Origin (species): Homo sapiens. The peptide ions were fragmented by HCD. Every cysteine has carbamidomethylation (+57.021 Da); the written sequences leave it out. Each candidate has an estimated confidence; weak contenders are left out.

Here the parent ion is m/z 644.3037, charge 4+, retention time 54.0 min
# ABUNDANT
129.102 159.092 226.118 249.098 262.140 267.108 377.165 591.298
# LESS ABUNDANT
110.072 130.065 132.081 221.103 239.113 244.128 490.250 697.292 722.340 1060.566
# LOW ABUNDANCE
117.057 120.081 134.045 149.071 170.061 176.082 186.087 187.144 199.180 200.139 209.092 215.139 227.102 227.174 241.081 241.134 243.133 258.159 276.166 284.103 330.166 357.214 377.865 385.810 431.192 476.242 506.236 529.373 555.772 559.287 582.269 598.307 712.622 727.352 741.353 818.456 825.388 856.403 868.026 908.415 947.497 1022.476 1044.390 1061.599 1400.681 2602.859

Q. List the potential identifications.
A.
  HEPAFDKWVIEEANWMTLDKD - very strong, 99%

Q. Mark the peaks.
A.
immonium H: 110.072
immonium F: 120.081
y1: 134.045
immonium W: 159.092
int AN: 186.087
int TL-CO: 187.144
int EP-H2O: 209.092
int TL: 215.139
int EP: 227.102
a2: 239.113
int IE: 243.133
y2-H2O: 244.128
b2-H2O: 249.098
y2: 262.140
b2: 267.108
int TLD: 330.166
int LDK: 357.214
y3: 377.165
int PAFD: 431.192
y4: 490.250
b8(2+): 506.236
b9(2+): 555.772
int PAFDK: 559.287
b5: 582.269
y5: 591.298
b6: 697.292
y6: 722.340
b12(2+): 741.353
b7: 825.388
y7: 908.415